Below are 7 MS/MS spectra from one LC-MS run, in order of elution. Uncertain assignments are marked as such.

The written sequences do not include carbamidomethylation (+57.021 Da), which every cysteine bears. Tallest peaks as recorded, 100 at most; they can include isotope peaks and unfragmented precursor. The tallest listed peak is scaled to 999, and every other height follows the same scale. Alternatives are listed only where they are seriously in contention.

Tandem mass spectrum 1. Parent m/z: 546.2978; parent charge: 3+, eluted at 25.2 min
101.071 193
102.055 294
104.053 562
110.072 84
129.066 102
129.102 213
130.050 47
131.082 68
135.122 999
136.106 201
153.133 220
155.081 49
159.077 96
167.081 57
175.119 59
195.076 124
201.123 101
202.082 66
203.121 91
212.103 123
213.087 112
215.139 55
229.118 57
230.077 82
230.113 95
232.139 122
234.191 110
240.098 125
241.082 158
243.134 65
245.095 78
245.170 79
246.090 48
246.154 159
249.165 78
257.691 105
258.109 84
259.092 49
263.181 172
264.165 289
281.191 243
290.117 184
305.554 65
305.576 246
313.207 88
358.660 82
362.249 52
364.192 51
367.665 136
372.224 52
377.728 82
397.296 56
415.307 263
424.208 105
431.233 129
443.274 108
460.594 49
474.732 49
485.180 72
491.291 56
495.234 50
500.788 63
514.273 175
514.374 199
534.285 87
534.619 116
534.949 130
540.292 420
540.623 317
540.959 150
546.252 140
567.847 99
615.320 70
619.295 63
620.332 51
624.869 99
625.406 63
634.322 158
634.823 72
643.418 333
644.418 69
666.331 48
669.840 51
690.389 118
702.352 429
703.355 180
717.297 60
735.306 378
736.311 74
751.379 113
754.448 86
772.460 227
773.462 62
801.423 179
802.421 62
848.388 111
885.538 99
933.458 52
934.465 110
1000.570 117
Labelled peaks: y1-H2O 135.12 | Imm-M 104.05 | p-H2O(3+) 540.29 | b6-NH3 735.31 | y5 643.42 | p-H2O(3+) M+1 540.62 | Imm-E 102.06 | y2-NH3 264.17 | y3 415.31 | y2 281.19 | y6 772.46 | y1 153.13 | y1-NH3 136.11 | y4 514.37 | a1 101.07 | y2-H2O 263.18 | b2-NH3 241.08 | p-H2O(3+) M+2 540.96 | b6-H2O(2+) 367.67 | b2-H2O 240.10 | y11(2+) 690.39 | y8 1000.57 | b7-NH3 848.39 | int. VK(+6.02) 234.19 | y7(2+) 443.27 | y4(2+) 257.69 | b7-H2O(2+) 424.21 | int. DL-CO 201.12 | y10(2+) 624.87 | y9(2+) 567.85 | y7 885.54 | a2 230.11 | y5-H2O(2+) 313.21 | y6-H2O 754.45 | b2 258.11 | y6-H2O(2+) 377.73 | int. NK(+6.02) 249.17 | b6-NH3 M+1 736.31 | b4-H2O 485.18 | y5 M+1 644.42 | int. LE 243.13 | y5-H2O 625.41 | b5-H2O 619.30 | y8(2+) 500.79 | y6 M+1 773.46 | int. DL 229.12 | int. EVK(+6.02)Q 491.29 | y3-H2O 397.30 | int. LE-CO 215.14 | int. VK(+6.02)Q 362.25 | b11-H2O(2+) 669.84 | int. NK(+6.02)D 364.19 | int. MNK(+6.02)D 495.23 | y11(3+) 460.59 | int. EE 259.09 | int. MN 246.09
Candidates, best first:
1. QEMNK(+6.02)DLEEVK(+6.02)QK(+6.02) (99%)
Elemental formula: C49[13C]18H115N19O25S; Order not fixed by the main ion series: Q1-E2

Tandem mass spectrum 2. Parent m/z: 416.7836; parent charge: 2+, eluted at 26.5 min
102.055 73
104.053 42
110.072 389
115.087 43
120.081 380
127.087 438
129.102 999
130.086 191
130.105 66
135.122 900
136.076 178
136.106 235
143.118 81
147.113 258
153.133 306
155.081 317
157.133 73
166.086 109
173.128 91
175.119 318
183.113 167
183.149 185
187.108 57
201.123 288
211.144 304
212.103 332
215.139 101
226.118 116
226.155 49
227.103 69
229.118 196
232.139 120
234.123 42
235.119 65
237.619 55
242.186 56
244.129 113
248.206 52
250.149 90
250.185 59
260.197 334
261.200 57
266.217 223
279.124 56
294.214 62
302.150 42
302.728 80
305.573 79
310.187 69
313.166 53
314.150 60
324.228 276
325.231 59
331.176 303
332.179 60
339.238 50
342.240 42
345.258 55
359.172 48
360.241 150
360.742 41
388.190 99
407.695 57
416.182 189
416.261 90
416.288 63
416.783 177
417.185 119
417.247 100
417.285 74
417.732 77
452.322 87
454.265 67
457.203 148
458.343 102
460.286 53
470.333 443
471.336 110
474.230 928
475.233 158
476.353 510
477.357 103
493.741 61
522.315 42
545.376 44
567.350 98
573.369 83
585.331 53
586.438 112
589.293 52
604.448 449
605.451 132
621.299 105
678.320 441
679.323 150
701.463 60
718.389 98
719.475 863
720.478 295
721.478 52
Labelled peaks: y1-H2O 135.12 | y4 476.35 | b2-H2O 155.08 | y1 153.13 | y1-NH3 136.11 | y2 266.22 | p(2+) 416.78 | b3-H2O 226.12 | b3 244.13 | y4 M+1 477.36 | y4-H2O 458.34 | b6 567.35 | p(2+) M+1 417.29 | b5 454.27 | y2-H2O 248.21
Candidates, best first:
1. ATALPLLK(+6.02) (70%)

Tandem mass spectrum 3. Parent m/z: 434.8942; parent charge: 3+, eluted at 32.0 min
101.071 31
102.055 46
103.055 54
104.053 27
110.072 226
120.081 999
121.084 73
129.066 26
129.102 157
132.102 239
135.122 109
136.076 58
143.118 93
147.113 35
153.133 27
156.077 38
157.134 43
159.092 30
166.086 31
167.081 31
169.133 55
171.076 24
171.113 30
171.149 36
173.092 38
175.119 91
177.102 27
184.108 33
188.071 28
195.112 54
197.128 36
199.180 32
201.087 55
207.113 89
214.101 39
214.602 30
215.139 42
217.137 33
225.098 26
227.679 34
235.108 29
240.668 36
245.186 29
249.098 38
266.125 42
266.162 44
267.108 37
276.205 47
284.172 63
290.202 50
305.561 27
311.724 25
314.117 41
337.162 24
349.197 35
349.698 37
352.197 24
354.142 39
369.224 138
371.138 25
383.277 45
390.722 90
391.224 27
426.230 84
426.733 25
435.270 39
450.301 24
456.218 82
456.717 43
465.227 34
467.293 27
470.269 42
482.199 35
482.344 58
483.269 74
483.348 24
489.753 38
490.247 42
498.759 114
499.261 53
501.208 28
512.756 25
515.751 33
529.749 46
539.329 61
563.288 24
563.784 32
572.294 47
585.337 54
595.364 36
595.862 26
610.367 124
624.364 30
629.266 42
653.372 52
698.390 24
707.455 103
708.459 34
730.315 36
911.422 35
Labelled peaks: Imm-F 120.08 | y1 132.10 | Imm-H 110.07 | a2 207.11 | b8-H2O(2+) 456.22 | Imm-F M+1 121.08 | b9(2+) 529.75 | Imm-E 102.06 | b8-H2O(2+) M+1 456.72 | b5 629.27 | y8(2+) 470.27 | int. SEH 354.14 | b6 730.32 | int. SEHQ 482.20 | b8(2+) 465.23 | Imm-Q 101.07 | y2 245.19 | b2 235.11 | b4 501.21
Candidates, best first:
1. FSEHQTKAEIL (98%)
Elemental formula: C58H91N15O19; Termini: one end was not made by the enzyme; Order not fixed by the main ion series: F1-S2, K7-A8

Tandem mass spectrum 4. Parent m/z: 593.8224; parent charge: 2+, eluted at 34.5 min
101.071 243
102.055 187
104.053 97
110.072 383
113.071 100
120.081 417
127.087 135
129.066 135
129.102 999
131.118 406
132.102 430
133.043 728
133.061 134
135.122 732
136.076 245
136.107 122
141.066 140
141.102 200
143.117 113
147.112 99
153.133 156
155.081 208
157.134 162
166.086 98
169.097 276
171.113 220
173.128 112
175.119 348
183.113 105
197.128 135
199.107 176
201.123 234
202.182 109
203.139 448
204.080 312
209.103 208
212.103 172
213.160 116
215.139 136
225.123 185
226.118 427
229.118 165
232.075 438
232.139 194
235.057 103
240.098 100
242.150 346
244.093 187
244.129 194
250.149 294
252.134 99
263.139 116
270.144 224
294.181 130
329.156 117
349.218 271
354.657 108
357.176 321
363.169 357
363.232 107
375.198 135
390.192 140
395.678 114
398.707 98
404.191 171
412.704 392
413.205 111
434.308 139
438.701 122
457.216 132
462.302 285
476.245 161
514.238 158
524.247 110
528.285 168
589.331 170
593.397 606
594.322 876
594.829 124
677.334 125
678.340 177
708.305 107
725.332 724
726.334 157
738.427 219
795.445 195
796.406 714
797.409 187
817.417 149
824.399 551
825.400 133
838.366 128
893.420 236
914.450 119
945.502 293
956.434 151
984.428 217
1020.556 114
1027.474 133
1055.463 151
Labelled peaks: y1-H2O 129.10 | b2 242.15 | b3 357.18 | y8 945.50 | Imm-Q 101.07 | y2-NH3 244.13 | b2-NH3 225.12 | y5 589.33 | y4 476.25 | y3 375.20 | y1 147.11
Candidates, best first:
1. LQDLQLTNNK (80%)

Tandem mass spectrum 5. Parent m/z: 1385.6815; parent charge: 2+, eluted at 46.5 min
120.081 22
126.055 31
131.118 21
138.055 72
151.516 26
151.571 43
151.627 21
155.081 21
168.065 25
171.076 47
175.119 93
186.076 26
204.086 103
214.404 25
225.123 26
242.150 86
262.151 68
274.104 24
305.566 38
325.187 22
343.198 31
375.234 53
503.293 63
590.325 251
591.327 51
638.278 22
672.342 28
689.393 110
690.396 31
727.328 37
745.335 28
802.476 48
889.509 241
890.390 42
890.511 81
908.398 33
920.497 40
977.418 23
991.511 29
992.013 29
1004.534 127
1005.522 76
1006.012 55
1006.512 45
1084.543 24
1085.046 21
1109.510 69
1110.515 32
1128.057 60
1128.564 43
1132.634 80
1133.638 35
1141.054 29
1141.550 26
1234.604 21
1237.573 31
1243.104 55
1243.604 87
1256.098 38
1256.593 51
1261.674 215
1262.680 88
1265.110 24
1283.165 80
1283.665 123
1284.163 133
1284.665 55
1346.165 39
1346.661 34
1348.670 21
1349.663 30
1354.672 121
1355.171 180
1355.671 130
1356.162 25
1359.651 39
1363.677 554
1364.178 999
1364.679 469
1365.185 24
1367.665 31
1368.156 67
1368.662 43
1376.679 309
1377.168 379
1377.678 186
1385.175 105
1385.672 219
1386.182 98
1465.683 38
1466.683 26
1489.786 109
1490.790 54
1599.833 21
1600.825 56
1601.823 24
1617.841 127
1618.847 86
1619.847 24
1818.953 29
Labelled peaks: y5 590.33 | y8 889.51 | p(2+) M+1 1385.67 | y11 1261.67 | y9 1004.53 | y6 689.39 | y13 1489.79 | p(2+) 1385.18 | p(2+) M+2 1386.18 | y1 175.12 | y11 M+1 1262.68 | b2 242.15 | y8 M+1 890.51 | y10 1132.63 | y2 262.15 | y4 503.29 | y14-H2O 1600.83 | y13 M+1 1490.79 | y3 375.23 | y22-NH3(2+) M+1 1256.59 | y5 M+1 591.33 | y7 802.48 | b8-H2O 890.39 | y22-NH3(2+) 1256.10 | b7-H2O 727.33 | y10 M+1 1133.64 | b8 908.40 | y6 M+1 690.40 | b3 343.20 | y20-NH3(2+) 1141.05 | b7 745.34 | y20-NH3(2+) M+1 1141.55 | b2-NH3 225.12 | y14-H2O M+1 1601.82 | int. ESG 274.10 | b9-H2O 977.42 | b3-H2O 325.19
Candidates, best first:
1. LQTESGEYSRQ(+0.98)LDEKDSLVSQLSR at M+1 (80%)
2. LQTESGEYSRQLDEKDSLVSQLSR at M+2 (10%)
Either deamidation, or the instrument picked a heavier isotope.

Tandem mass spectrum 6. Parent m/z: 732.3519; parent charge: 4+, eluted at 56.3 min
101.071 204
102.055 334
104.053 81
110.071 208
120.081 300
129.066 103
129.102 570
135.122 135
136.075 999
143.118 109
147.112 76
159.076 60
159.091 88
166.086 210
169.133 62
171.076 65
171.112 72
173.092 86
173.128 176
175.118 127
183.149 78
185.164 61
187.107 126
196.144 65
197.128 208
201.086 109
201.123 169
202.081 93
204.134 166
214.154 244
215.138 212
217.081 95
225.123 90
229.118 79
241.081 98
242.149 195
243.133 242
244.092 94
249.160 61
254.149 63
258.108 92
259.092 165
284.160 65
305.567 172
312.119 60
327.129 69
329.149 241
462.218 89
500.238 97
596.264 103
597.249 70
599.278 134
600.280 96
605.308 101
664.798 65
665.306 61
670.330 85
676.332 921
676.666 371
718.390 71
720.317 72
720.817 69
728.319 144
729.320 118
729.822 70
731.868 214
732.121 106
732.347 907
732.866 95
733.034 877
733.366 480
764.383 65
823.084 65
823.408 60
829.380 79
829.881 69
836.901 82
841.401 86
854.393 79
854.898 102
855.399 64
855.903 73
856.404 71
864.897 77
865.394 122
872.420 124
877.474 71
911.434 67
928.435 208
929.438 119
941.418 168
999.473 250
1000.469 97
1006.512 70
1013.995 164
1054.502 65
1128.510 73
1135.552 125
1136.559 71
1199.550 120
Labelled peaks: p(4+) 732.35 | y1-H2O 129.10 | a1 102.06 | y9 999.47 | b2 243.13 | a2 215.14 | Imm-H 110.07 | y8 928.44 | Imm-Q 101.07 | y2 204.13 | y6 728.32 | y5 599.28 | y2-NH3 187.11 | y11 1199.55 | y8 M+1 929.44 | y6 M+1 729.32 | y9 M+1 1000.47 | b4 500.24 | y5 M+1 600.28 | b2-H2O 225.12 | y4 462.22 | y7 841.40 | y1 147.11 | y10 1128.51 | y13-H2O(2+) 720.32 | y13-H2O(2+) M+1 720.82 | y12(2+) 664.80 | y12(2+) M+1 665.31
Candidates, best first:
1. Q(+0.98)IEQEKSELQAALEEAEASLEHEEGK (80%)
2. QIEQEKSELQAALEEAEASLEHEEGK at M+1 (10%)
3. QIEQEKSELQ(+0.98)AALEEAEASLEHEEGK (5%)

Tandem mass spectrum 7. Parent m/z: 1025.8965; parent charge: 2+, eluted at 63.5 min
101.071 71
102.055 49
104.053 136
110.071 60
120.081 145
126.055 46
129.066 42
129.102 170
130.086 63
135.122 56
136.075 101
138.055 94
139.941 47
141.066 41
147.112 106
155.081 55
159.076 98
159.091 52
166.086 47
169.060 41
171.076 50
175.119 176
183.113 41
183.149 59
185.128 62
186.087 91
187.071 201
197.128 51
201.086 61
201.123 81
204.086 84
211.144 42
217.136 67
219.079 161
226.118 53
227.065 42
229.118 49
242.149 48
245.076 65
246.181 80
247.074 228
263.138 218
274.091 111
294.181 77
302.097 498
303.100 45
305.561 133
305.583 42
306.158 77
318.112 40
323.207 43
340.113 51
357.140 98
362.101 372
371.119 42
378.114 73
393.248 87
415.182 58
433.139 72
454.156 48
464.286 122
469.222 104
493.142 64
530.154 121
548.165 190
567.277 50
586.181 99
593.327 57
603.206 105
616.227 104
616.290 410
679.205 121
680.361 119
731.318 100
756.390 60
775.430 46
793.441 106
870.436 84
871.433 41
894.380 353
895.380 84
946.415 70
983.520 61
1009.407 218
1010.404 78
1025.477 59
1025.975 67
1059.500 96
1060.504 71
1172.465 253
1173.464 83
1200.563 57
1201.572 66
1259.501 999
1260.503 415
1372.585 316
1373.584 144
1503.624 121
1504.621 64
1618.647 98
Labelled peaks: y9 1259.50 | b3 302.10 | y9 M+1 1260.50 | y4 616.29 | int. DMD 362.10 | y6 894.38 | y10 1372.59 | y8 1172.47 | int. DM 247.07 | y7 1009.41 | b2 187.07 | b5 548.17 | y1 175.12 | int. DM-CO 219.08 | Imm-F 120.08 | y10 M+1 1373.58 | Imm-M 104.05 | y11 1503.62 | b6 679.21 | b5-H2O 530.15 | y3 469.22 | Imm-Y 136.08 | y5 731.32 | a2 159.08 | y12 1618.65 | y6 M+1 895.38 | y8 M+1 1173.46 | int. IS 201.12 | y7 M+1 1010.40 | y2 306.16 | int. MDM 378.11 | b4 433.14 | int. ED 245.08 | y11 M+1 1504.62 | int. DMDM 493.14 | Imm-E 102.06 | b3 M+1 303.10 | int. ED-H2O 227.07 | b2-H2O 169.06 | int. IS-H2O 183.11
Candidates, best first:
1. GEDMDMISYDYDFYMR (99%)
Elemental formula: C89H123N19O31S3; Termini: one end was not made by the enzyme; Order not fixed by the main ion series: G1-E2

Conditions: Sample species: Mus musculus. Recorded for this sample: treatment: pulsed SILAC heavy lysine diet. Enzyme used for proteolysis: trypsin. Method used for fragmentation: HCD.